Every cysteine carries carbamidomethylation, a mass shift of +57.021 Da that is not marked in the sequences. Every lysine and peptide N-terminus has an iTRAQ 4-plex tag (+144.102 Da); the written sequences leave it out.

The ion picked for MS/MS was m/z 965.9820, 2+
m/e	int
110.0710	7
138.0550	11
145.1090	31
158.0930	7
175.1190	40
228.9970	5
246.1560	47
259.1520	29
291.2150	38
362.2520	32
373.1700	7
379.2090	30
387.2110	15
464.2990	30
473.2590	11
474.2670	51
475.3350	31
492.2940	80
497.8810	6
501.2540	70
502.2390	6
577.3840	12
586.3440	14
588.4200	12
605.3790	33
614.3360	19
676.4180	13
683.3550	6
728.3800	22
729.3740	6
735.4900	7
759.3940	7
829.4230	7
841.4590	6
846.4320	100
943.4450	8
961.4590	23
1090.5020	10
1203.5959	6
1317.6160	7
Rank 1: NQNINLEN(deam)SLGDVEAR, almost certain, 99%
Mods: deamidation on N8 | Chemical formula: C76[13C]3H131N24[15N]O31 | Monoisotopic mass: 1929.9514 Da | Precursor mass error: -1.0 ppm | Matched intensity: 59% | Backbone bonds with an ion: 12 of 15 | Protein: Keratin, type I cytoskeletal 18 (Krt18, P05784) | Protein positions: 308-323 | Residues the ladder does not order: L10-D12, V13-E14
Annotation: [(175.12, "y1"), (246.16, "y2"), (474.27, "y4"), (759.39, "y7"), (846.43, "y8"), (961.46, "y9"), (1090.50, "y10"), (1203.60, "y11"), (1317.62, "y12"), (259.15, "b1"), (387.21, "b2"), (501.25, "b3"), (614.34, "b4"), (728.38, "b5"), (841.46, "b6"), (158.09, "y1-NH3"), (943.45, "y9-H2O"), (473.26, "a3"), (586.34, "a4"), (373.17, "int. N(deam)SLG"), (145.11, "cleaved tag")]

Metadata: Organism: Mus musculus. Conditions of this sample: material: sperm; itraq mix: Cmtm4 knockout and wild type. The sample was digested using trypsin. Spectrometer: Q Exactive.